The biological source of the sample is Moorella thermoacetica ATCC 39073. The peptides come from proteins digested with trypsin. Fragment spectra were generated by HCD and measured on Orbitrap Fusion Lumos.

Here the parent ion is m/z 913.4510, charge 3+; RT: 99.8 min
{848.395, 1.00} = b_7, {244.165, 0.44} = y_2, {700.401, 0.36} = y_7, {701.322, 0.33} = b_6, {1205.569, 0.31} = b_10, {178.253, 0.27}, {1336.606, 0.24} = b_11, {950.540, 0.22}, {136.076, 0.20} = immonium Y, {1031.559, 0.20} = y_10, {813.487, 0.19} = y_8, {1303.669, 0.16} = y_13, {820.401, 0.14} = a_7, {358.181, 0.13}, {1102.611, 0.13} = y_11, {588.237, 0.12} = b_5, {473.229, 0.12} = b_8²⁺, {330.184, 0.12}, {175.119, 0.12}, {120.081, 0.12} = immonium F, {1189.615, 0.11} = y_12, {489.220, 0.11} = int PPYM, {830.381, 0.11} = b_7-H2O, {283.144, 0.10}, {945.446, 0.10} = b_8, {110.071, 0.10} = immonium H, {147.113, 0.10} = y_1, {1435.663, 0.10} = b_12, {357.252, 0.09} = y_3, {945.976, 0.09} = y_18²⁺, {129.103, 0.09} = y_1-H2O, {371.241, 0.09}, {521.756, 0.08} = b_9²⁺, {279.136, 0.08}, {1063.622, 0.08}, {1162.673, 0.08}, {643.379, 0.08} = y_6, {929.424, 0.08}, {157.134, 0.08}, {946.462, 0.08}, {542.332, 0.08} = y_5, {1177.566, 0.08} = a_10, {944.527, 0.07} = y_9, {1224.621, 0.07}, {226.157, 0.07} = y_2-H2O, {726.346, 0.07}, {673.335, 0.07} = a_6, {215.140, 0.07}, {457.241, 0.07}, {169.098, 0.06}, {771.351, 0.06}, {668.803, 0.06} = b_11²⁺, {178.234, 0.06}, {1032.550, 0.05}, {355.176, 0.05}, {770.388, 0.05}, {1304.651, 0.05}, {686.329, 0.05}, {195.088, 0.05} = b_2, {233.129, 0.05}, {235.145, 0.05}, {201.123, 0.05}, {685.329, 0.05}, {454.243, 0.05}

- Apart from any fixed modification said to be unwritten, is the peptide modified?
  No, nothing to report.

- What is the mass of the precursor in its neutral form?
  The neutral mass is 2737.331 Da, from (m/z − 1.00728) × 3.

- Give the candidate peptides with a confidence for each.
  HGYTEIFPPYMVNSASMLGTGQLPK (secure, 99%)

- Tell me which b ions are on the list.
  b2, b5, b6, b7, b8, b9, b10, b11 and b12.

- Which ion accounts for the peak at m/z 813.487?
  m/z 813.487 = y_8; the last 8 residues (LGTGQLPK), charge 1+.